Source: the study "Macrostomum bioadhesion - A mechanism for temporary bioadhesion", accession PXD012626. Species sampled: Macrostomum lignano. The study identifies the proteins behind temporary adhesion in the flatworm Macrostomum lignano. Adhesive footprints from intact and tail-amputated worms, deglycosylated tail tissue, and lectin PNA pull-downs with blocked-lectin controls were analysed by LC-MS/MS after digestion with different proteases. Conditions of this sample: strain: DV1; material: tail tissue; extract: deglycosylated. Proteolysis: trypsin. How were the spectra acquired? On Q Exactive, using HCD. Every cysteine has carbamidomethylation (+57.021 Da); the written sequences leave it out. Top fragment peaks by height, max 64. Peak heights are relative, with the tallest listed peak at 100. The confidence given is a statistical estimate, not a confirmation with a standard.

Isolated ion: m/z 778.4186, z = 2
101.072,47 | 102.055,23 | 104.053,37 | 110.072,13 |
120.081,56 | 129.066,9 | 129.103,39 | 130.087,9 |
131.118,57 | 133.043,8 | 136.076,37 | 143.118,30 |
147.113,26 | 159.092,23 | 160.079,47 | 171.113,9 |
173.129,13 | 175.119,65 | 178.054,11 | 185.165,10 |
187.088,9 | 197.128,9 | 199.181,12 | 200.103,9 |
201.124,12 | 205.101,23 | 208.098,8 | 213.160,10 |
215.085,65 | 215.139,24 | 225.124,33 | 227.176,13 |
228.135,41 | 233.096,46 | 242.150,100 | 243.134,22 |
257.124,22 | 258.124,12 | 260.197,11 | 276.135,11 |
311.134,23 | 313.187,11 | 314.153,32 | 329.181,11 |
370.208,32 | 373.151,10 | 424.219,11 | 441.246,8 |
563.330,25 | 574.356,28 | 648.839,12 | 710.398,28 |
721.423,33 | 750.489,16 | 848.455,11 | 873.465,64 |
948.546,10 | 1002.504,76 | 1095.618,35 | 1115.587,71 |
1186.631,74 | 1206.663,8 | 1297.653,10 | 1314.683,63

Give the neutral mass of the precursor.
Result 1554.823 Da; calc: (m/z − 1.00728) × 2.

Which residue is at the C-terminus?
R, arginine.

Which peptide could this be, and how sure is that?
#1 LQQALEYFQFLR 99%

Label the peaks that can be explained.
101.072 -> immonium Q, 102.055 -> immonium E, 120.081 -> immonium F, 136.076 -> immonium Y, 175.119 -> y1, 200.103 -> int. QA, 215.139 -> int. LE-CO, 225.124 -> b2-NH3, 242.150 -> b2, 243.134 -> int. LE, 257.124 -> int. QQ, 276.135 -> int. FQ, 313.187 -> int. QAL, 370.208 -> b3, 424.219 -> b4-NH3, 441.246 -> b4, 563.330 -> y4, 648.839 -> y10-H2O++, 710.398 -> y5, 873.465 -> y6, 1002.504 -> y7, 1115.587 -> y8, 1186.631 -> y9, 1297.653 -> y10-NH3, 1314.683 -> y10